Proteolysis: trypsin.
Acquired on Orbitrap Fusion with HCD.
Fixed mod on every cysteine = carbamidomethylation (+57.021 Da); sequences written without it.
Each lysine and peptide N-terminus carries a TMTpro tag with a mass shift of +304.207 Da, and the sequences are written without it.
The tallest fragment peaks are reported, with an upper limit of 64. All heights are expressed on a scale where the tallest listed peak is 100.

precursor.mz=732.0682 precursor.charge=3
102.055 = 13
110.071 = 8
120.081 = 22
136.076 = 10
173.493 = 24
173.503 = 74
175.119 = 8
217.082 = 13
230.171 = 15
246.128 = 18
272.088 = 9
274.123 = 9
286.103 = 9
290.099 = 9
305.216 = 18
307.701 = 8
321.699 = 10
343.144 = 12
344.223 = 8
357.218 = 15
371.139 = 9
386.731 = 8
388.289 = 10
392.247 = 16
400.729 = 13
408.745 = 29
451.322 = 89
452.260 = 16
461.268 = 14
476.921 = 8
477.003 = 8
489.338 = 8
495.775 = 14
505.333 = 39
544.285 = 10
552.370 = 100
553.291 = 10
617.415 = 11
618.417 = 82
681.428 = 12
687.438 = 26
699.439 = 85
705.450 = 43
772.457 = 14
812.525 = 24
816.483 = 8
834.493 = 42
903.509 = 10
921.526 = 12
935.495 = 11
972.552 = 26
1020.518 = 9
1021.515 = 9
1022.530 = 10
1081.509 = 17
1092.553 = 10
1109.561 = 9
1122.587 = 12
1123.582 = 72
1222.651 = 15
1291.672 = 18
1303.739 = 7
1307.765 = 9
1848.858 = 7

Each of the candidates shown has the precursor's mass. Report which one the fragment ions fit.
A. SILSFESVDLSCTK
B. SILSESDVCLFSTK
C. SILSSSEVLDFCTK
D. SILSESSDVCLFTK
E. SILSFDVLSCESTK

Answer D: SILSESSDVCLFTK. How many b and y ions does each candidate match? 6 for A, 8 for B, 7 for C, 13 for D and 6 for E.

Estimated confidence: 99%
Labelled peaks: 102.055 [Imm-E], 120.081 [Imm-F], 217.082 [int SE], 246.128 [int CL-CO], 272.088 [int SSD-H2O], 274.123 [int CL], 290.099 [int SSD], 305.216 [intact tag], 392.247 [b1], 451.322 [y1], 505.333 [b2], 552.370 [y2], 618.417 [b3], 681.428 [y3-H2O], 687.438 [b4-H2O], 699.439 [y3], 705.450 [b4], 812.525 [y4], 816.483 [b5-H2O], 834.493 [b5], 903.509 [b6-H2O], 921.526 [b6], 972.552 [y5], 1123.582 [b8], 1222.651 [b9]